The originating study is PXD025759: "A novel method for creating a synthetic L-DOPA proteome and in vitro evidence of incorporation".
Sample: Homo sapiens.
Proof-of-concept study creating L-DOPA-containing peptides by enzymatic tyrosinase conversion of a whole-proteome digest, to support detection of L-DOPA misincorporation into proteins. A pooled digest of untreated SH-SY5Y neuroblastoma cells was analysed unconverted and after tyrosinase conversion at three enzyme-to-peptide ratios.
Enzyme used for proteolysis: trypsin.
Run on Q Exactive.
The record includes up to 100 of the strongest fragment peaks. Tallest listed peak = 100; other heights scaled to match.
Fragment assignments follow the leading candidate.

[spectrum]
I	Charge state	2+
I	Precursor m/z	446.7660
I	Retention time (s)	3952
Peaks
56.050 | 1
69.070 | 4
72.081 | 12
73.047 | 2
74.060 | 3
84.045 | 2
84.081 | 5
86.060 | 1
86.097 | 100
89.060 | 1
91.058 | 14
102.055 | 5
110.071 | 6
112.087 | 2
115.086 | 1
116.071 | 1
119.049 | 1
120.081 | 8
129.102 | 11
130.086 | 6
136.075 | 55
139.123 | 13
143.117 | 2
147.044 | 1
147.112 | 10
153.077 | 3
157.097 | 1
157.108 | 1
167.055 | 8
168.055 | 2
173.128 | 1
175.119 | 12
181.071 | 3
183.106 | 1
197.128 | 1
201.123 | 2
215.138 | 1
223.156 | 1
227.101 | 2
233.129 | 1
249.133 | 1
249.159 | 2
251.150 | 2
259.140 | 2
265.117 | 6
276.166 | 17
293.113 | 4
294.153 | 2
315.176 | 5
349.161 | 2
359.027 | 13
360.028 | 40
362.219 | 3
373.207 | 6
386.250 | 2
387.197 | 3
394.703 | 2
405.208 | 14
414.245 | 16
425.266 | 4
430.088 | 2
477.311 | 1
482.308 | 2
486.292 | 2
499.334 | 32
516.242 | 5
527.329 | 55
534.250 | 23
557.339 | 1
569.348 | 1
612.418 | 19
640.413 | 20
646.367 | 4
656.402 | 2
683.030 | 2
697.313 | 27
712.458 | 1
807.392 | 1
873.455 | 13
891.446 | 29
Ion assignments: 84.045 is immonium E-H2O; 84.081 is immonium K-NH3; 86.097 is immonium L/I; 102.055 is immonium E; 110.071 is immonium H; 129.102 is y1-H2O; 130.086 is y1-NH3; 147.112 is y1; 153.077 is a1; 181.071 is b1; 294.153 is b2; 373.207 is y3; 486.292 is y4; 712.458 is y6
Peptide call: [+43.0058]-HLILPEK [0.50]; other [0.50]